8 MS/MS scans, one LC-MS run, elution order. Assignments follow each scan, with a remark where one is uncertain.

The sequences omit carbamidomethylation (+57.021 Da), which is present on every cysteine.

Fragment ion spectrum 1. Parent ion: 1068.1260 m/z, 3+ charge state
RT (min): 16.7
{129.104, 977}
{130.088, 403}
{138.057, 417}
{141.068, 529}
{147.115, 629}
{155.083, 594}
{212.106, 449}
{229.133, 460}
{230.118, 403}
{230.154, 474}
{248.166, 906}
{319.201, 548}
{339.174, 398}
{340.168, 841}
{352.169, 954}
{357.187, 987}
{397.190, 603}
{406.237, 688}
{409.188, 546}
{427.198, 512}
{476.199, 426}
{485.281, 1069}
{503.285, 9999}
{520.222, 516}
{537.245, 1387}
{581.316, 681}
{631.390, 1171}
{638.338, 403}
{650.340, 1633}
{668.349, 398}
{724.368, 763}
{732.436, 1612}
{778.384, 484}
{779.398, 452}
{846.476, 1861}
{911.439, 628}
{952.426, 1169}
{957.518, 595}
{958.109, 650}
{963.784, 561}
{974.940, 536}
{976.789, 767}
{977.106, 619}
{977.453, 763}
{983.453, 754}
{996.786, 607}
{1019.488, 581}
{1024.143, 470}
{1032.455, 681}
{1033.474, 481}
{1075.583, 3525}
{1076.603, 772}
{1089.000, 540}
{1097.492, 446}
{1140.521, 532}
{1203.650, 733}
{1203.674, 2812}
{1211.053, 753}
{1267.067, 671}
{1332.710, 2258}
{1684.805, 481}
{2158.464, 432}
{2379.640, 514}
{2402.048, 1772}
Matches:
1. GTGPGGQLQDLDCS[Phospho]SSDDEGATQNTKPSATK, long shot, 35%
2. GTGPGGQLQDLDCSS[Phospho]SDDEGATQNTKPSATK, long shot, 30%
3. GTGPGGQLQDLDCSSS[Phospho]DDEGATQNTKPSATK, long shot, 25%
From protein: Signal recognition particle receptor subunit alpha (Srpra, Q9DBG7)
Residues: 282-312
Precursor neutral mass: 3201.356 Da
Fragment matches, assuming the first: y1-18 (129.104), y1-17 (130.088), b2-18 (141.068), y1 (147.115), GP internal (155.083), GPG internal (212.106), TQ internal (230.118), y2-18 (230.154), y2 (248.166), y3 (319.201), PGGQ internal (340.168), b5-18 (352.169), y4 (406.237), b6-18 (409.188), b6 (427.198), y5-18 (485.281), y5 (503.285), b7-18 (537.245), PGGQLQ internal (581.316), y6 (631.390), b8-18 (650.340), b8 (668.349), y14^2 (724.368), y7 (732.436), b9-18 (778.384), y8 (846.476), b10 (911.439), y18^2 (952.426), y9-17 (957.518), y19-98^2 (983.453), y10 (1075.583), y21-98^2 (1097.492), y12 (1203.650), y13 (1332.710)

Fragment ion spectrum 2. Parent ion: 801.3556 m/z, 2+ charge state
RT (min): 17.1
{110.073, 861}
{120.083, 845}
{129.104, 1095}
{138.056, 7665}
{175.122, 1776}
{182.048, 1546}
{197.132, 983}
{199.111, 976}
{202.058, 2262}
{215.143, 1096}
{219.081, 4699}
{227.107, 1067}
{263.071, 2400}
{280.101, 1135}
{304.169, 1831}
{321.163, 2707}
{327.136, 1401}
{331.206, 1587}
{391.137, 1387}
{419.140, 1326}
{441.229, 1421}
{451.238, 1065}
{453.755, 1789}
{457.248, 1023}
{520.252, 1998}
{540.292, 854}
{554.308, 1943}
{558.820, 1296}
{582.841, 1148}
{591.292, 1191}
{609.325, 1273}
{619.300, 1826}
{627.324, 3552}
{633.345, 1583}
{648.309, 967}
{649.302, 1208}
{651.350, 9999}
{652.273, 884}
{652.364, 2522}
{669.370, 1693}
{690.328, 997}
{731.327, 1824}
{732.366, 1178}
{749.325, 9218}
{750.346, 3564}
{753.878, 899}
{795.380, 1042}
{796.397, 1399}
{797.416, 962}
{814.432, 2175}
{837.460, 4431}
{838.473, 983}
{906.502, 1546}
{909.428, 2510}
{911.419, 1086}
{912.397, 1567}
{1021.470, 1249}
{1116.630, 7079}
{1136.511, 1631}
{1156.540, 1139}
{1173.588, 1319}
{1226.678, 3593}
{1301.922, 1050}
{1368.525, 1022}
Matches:
1. AM[Oxidation]LDSGVYPPGSPS[Phospho]K, toss-up, 60%
2. AM[Oxidation]LDSGVYPPGS[Phospho]PSK, long shot, 25%
From protein: SNARE-associated protein Snapin (Snapin, Q9Z266)
Residues: 122-136
Precursor neutral mass: 1600.697 Da
Fragment matches, assuming the first: b2 (219.081), a3 (304.169), y5-98 (457.248), y7-98 (651.350), y6 (652.273), y7 (749.325), y8 (912.397)

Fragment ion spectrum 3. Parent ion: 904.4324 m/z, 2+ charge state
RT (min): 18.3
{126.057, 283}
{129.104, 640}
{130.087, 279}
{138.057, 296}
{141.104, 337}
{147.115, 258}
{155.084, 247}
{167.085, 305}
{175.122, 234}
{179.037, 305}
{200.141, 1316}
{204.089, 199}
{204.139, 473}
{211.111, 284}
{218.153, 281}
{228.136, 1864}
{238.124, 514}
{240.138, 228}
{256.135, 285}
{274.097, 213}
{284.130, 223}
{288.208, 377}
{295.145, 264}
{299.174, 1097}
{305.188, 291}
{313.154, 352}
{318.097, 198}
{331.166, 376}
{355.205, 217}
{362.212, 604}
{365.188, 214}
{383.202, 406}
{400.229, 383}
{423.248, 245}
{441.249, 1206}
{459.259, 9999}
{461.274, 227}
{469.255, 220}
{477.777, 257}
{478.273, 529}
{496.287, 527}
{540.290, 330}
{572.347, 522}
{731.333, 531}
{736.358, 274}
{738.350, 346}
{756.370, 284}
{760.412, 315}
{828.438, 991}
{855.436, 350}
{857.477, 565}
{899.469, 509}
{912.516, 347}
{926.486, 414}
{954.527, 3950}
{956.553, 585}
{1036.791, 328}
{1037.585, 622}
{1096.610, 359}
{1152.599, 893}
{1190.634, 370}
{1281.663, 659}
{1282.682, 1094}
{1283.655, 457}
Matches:
1. NLATSADT[Phospho]PPSTIPGTGK, very likely, 90%
2. NLATS[Phospho]ADTPPSTIPGTGK, long shot, 5%
PTMs: phosphorylation on T8
Backbone bonds with an ion: 12 of 17
From protein: Serine/threonine-protein kinase SMG1 (Smg1, Q8BKX6)
Residues: 3563-3580
Precursor neutral mass: 1806.850 Da
Fragment matches, assuming the first: y1-18 (129.104), y1-17 (130.087), y1 (147.115), PG internal (155.084), a2 (200.141), y2 (204.139), b2-17 (211.111), b2 (228.136), b3 (299.174), y3 (305.188), PGTG internal (313.154), ATSA internal (331.166), y4 (362.212), b4-17 (383.202), b4 (400.229), y5-18 (441.249), y5 (459.259), y10-17^2 (469.255), y10^2 (477.777), b6-18 (540.290), y6 (572.347), b8-98 (756.370), y8 (760.412), precursor-98^2 (855.436), y9 (857.477), y10 (954.527), y11-98 (1037.585), y12-98 (1152.599)

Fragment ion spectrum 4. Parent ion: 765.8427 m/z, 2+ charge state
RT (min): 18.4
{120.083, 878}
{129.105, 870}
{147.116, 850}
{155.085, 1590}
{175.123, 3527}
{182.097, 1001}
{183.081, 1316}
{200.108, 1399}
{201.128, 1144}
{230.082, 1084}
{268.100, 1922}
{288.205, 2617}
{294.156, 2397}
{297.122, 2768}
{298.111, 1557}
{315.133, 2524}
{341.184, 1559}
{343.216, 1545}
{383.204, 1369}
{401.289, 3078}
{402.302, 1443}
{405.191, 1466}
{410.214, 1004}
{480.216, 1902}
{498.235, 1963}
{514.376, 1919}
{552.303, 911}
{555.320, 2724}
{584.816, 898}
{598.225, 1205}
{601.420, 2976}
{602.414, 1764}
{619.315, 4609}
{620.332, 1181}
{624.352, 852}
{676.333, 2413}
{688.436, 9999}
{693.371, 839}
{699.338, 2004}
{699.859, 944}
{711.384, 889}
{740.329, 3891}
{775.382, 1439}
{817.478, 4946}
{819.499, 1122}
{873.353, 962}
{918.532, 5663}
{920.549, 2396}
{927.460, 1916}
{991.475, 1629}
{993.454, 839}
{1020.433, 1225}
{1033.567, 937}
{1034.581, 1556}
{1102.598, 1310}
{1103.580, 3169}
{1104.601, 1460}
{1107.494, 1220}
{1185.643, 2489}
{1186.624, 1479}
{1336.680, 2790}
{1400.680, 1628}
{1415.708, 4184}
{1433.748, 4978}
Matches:
1. GGDTS[Phospho]DTESSIIIR, very likely, 85%
2. GGDT[Phospho]SDTESSIIIR, long shot, 15%
PTMs: phosphorylation on S5
Backbone bonds with an ion: 9 of 13
From protein: Nuclear autoantigen Sp-100 (Sp100, O35892)
Residues: 310-323
Precursor neutral mass: 1529.671 Da
Fragment matches, assuming the first: y1 (175.123), b3 (230.082), y2 (288.205), y3 (401.289), y4 (514.376), y6 (688.436), y7 (817.478), y8 (918.532), y9 (1033.567)

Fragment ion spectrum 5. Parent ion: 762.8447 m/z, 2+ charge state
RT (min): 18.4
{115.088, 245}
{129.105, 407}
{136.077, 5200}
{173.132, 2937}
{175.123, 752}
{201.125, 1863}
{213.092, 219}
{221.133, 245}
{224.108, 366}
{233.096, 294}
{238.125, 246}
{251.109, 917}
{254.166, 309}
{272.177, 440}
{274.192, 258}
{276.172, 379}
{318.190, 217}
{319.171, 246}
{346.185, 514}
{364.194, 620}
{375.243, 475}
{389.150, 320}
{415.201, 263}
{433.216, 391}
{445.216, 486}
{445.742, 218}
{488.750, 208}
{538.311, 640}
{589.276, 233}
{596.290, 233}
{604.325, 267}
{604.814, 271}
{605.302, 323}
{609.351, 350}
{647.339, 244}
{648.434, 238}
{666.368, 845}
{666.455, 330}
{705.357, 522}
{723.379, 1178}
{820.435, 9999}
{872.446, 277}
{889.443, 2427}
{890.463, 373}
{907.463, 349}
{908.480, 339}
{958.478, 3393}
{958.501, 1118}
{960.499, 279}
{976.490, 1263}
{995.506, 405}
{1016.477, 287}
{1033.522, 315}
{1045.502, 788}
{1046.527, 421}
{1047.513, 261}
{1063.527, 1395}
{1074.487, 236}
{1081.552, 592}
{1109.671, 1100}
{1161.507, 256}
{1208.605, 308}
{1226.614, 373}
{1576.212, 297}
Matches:
1. SLYSS[Phospho]SPGGAYVTR, likely, 65%
2. SLYSSS[Phospho]PGGAYVTR, long shot, 30%
From protein: Vimentin (Vim, P20152)
Residues: 51-64
Precursor neutral mass: 1523.675 Da
Fragment matches, assuming the first: Imm-Y (136.077), a2 (173.132), y1 (175.123), b2 (201.125), y2 (276.172), b3-18 (346.185), b3 (364.194), y3 (375.243), b4-18 (433.216), y10-98^2 (488.750), y4 (538.311), y5 (609.351), y6 (666.368), y7-18 (705.357), y7 (723.379), y8 (820.435), y9-18 (889.443), y9 (907.463), y10-98 (976.490), y11-98 (1063.527), y10 (1074.487), y11 (1161.507), y12-98 (1226.614)

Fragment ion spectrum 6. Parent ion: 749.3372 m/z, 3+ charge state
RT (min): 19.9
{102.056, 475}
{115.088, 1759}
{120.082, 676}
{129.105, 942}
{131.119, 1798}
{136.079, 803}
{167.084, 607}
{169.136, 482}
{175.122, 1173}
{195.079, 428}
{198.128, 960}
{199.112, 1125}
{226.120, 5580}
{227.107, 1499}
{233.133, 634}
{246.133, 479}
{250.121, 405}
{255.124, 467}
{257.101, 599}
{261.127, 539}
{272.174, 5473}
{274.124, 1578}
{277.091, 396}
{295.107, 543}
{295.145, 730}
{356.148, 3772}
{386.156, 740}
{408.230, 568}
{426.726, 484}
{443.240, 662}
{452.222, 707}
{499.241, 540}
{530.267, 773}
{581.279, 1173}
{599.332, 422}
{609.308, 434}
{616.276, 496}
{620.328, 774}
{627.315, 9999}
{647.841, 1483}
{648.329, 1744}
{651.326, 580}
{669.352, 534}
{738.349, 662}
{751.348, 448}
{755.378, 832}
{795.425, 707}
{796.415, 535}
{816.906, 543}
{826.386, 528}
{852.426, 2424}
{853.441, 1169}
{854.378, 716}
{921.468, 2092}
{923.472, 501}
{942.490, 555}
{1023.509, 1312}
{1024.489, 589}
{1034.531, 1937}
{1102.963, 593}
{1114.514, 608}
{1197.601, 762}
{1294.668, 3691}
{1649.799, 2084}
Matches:
1. LCPQPEEPYLS[Phospho]PQPEEPR, near certain, 99%
PTMs: phosphorylation on S11
Backbone bonds with an ion: 9 of 17
From protein: Histone-lysine N-methyltransferase 2D (Kmt2d, Q6PDK2)
Residues: 717-734
Precursor neutral mass: 2244.990 Da
Fragment matches: Imm-E (102.056), Imm-Y (136.079), y1 (175.122), PQ internal (226.120), PY-28 internal (233.133), a2 (246.133), PY internal (261.127), y2 (272.174), b2 (274.124), PEE internal (356.148), CPQ internal (386.156), PQPE internal (452.222), b4 (499.241), y4 (530.267), y5-18 (609.308), y5 (627.315), y11-98^2 (647.841), y6-17 (738.349), y6 (755.378), a7 (826.386), y7 (852.426), b7 (854.378), y9-98 (1034.531), y9-18 (1114.514), y10-98 (1197.601), y11-98 (1294.668), y14-98 (1649.799)

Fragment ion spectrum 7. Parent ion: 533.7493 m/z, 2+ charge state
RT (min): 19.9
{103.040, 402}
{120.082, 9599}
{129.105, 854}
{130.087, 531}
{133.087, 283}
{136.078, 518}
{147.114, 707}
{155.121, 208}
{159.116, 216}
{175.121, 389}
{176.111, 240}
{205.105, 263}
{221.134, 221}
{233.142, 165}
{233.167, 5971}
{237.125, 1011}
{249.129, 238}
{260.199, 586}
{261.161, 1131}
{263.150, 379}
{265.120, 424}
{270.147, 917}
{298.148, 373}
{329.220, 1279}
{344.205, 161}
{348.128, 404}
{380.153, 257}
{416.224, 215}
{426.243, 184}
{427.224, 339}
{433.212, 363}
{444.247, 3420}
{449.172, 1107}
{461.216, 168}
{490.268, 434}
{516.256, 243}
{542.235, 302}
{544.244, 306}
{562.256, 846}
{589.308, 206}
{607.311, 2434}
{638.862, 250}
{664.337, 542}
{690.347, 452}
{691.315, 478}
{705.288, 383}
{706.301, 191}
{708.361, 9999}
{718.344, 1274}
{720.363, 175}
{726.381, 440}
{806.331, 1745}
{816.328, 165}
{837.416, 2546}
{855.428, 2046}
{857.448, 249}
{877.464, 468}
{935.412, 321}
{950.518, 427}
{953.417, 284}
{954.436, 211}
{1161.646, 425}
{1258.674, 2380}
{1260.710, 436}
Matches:
1. LFTYDS[Phospho]IK, near certain, 99%
PTMs: phosphorylation on S6
Backbone bonds with an ion: 5 of 7
Precursor neutral mass: 1065.484 Da
Fragment matches: Imm-F (120.082), y1-17 (130.087), Imm-Y (136.078), y1 (147.114), a2 (233.167), TY-28 internal (237.125), y2 (260.199), b2 (261.161), TY internal (265.120), y3-98 (329.220), y4-98 (444.247), y5-98 (607.311), y5 (705.288), y6-98 (708.361), y6 (806.331), y7-98 (855.428), y7 (953.417)

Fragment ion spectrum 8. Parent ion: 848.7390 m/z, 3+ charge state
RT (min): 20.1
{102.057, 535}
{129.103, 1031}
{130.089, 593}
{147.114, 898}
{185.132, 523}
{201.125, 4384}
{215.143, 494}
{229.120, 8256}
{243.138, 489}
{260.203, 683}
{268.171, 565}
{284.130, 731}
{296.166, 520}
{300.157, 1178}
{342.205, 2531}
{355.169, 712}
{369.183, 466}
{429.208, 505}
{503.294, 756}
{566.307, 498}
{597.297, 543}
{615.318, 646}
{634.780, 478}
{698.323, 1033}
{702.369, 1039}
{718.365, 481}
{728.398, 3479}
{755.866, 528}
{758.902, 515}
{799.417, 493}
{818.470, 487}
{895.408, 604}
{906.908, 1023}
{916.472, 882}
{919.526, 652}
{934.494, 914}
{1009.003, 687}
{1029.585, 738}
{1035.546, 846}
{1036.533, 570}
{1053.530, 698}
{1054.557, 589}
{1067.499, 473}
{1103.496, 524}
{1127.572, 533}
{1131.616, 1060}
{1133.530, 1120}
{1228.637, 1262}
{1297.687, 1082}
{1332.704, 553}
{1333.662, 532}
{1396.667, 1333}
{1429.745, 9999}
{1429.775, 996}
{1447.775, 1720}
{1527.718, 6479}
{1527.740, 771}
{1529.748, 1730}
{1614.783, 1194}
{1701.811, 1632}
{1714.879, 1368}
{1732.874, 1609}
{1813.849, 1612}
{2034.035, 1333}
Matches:
1. VELADSVESSPPSITHS[Phospho]PQNELK, very likely, 90%
PTMs: phosphorylation on S17
Backbone bonds with an ion: 11 of 22
From protein: Zinc finger protein 800 (Znf800, Q0VEE6)
Residues: 408-430
Precursor neutral mass: 2543.195 Da
Fragment matches: Imm-E (102.057), y1-18 (129.103), y1-17 (130.089), y1 (147.114), LA internal (185.132), a2 (201.125), b2 (229.120), y4-18^2 (243.138), y2 (260.203), LAD internal (300.157), b3 (342.205), SSPP internal (369.183), y4 (503.294), b6-18 (597.297), y6 (728.398), y13-17^2 (755.866), y14-98^2 (758.902), y7 (895.408), y16-18^2 (906.908), y17-98^2 (916.472), y8-98 (934.494), y9-98 (1035.546), y9 (1133.530), y12-98 (1332.704), y13-98 (1429.745), y13 (1527.718), y14 (1614.783), y15 (1701.811), y16-98 (1732.874), y16-17 (1813.849), y19-98 (2034.035)

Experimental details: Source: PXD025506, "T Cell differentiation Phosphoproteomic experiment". Derived from Mus musculus. The study asks how T cell receptor, TGF-beta receptor and IL-6 receptor signals combine to shape early kinase signalling during regulatory T cell versus Th17 induction. D10.G4.1 mouse CD4+ T cells were left unactivated or stimulated for 10 min with combinations of CD3/CD28 beads, TGF-beta1 and IL-6 (four biological replicates), and phosphopeptides were quantified label-free. The peptides result from digestion with trypsin. Mass spectrometer: Q Exactive HF.